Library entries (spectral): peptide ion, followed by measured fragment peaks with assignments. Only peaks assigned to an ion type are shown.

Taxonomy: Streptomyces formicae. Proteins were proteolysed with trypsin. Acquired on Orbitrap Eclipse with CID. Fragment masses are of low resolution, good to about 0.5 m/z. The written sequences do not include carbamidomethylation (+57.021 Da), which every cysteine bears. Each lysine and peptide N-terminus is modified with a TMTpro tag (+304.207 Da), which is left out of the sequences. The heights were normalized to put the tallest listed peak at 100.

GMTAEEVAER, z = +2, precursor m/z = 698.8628
362.26	11	b1
474.29	65	y4
493.32	17	b2
585.18	9	y5-H2O
594.39	16	b3
603.35	55	y5
604.37	9	y5+i
665.32	27	b4
689.91	69	p-H2O²⁺
794.45	63	b5
803.47	15	y7
904.47	28	y8
923.49	100	b6
924.46	9	b6+i
1022.55	49	b7
1035.52	16	y9
1093.50	32	b8
1222.60	81	b9
1223.59	17	b9+i
Certainty: 90%

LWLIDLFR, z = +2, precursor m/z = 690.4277
305.20	8	y2-NH3
390.37	7	a1
418.32	27	b1
435.29	78	y3
436.20	8	y3+i
550.34	5	y4
604.42	13	b2
663.46	6	y5
681.47	5	p-H2O²⁺
717.51	19	b3
776.51	9	y6
830.59	12	b4
945.62	100	b5
946.60	14	b5+i
962.56	40	y7
963.54	8	y7+i
1058.68	15	b6
1059.64	3	b6+i
1205.77	11	b7
Certainty: 90%

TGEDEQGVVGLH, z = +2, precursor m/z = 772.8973
326.22	18	y3
425.23	16	y4
581.32	9	y6
592.29	8	b3
707.32	27	b4
763.86	35	p-H2O²⁺
836.42	13	b5
838.41	14	y8
964.48	14	b6
1021.46	24	b7
1022.47	8	b7+i
1120.52	53	b8
1219.60	75	b9
1220.53	12	b9+i
1276.62	29	b10
1389.70	100	b11
1390.66	24	b11+i
Certainty: 99%